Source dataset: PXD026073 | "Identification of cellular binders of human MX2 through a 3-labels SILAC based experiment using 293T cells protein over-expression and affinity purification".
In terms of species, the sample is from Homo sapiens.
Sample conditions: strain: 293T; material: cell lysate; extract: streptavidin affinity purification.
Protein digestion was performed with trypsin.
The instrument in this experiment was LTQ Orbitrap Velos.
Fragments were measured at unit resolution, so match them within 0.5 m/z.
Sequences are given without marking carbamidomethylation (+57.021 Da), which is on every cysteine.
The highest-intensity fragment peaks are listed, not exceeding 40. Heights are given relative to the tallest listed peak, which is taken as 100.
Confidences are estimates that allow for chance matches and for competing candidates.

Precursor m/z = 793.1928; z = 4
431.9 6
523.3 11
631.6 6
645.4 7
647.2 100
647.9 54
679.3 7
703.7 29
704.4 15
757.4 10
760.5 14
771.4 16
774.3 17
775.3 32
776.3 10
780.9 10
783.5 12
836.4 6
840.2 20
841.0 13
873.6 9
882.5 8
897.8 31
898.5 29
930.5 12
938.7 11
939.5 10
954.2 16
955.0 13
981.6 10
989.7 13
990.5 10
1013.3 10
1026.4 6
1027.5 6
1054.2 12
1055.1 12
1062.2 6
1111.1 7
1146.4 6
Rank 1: K[Label:2H(4)]DGNASGTTLLEALDCILPPTR[Label:13C(6)]PTDK[Label:2H(4)]PLR[Label:13C(6)]
Estimated confidence: 0.90
Calculated mass: 3168.7455 Da | Mass error: -1.1 ppm | Matched intensity: 28% | Bond coverage: 8 of 28 | Precursor neutral mass: 3168.742 Da
Annotated peaks:
431.9 6 unassigned
523.3 11 y4
631.6 6 unassigned
645.4 7 unassigned
647.2 100 unassigned
647.9 54 y11^2
679.3 7 b14-18^2
703.7 29 y18^3
704.4 15 unassigned
757.4 10 unassigned
760.5 14 y13^2
771.4 16 unassigned
774.3 17 unassigned
775.3 32 unassigned
776.3 10 unassigned
780.9 10 unassigned
783.5 12 unassigned
836.4 6 unassigned
840.2 20 unassigned
841.0 13 unassigned
873.6 9 b17-18^2
882.5 8 b17^2
897.8 31 y15^2
898.5 29 unassigned
930.5 12 unassigned
938.7 11 unassigned
939.5 10 unassigned
954.2 16 unassigned
955.0 13 unassigned
981.6 10 unassigned
989.7 13 unassigned
990.5 10 unassigned
1013.3 10 y28^3
1026.4 6 unassigned
1027.5 6 unassigned
1054.2 12 unassigned
1055.1 12 unassigned
1062.2 6 unassigned
1111.1 7 y19^2
1146.4 6 unassigned